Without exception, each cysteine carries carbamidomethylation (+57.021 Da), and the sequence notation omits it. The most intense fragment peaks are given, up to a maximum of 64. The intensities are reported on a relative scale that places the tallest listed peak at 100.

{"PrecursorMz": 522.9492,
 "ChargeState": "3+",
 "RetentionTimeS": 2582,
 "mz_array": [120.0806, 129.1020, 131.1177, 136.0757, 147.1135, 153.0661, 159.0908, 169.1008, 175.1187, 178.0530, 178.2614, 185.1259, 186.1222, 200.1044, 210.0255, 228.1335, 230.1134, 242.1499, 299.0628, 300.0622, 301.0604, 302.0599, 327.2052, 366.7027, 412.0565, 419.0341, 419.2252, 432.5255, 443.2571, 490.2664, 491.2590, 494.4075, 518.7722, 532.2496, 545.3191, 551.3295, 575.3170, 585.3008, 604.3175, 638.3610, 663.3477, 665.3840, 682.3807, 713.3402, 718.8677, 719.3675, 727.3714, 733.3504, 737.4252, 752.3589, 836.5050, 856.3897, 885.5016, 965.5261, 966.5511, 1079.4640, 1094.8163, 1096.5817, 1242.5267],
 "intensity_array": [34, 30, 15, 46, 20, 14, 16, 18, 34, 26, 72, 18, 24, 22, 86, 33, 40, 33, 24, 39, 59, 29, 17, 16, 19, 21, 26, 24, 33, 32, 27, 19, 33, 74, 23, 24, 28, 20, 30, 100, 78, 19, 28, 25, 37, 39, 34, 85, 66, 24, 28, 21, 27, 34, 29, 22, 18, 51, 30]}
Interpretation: IQTQMEVVSTFKR
Est. probability: 99%
Mods: none | Calculated mass: 1565.8236 Da | Mass error: +1.4 ppm | Matched intensity: 28% | Bonds covered: 8 of 12 | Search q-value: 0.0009 | From protein: Calcium-transporting ATPase (Atp2b3, A2ALL9) | Position in protein: 1111-1123 | Precursor neutral mass: 1565.826 Da
Explained peaks:
mz,ion
120.0806,imm. F
175.1187,y1
242.1499,b2
551.3295,y4
638.3610,y5
663.3477,y11²⁺
718.8677,y12-NH3²⁺
719.3675,y12-NH3²⁺+i
727.3714,y12²⁺
737.4252,y6
836.5050,y7
1096.5817,y9

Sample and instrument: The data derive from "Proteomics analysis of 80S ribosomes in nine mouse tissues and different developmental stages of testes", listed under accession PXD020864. Sample: Mus musculus. Sample conditions: material: brain; time: adult; extract: 80S ribosome (monosome) proteins. Proteolytic enzyme: trypsin. The instrument in this experiment was Orbitrap Fusion Lumos; ions were fragmented by HCD.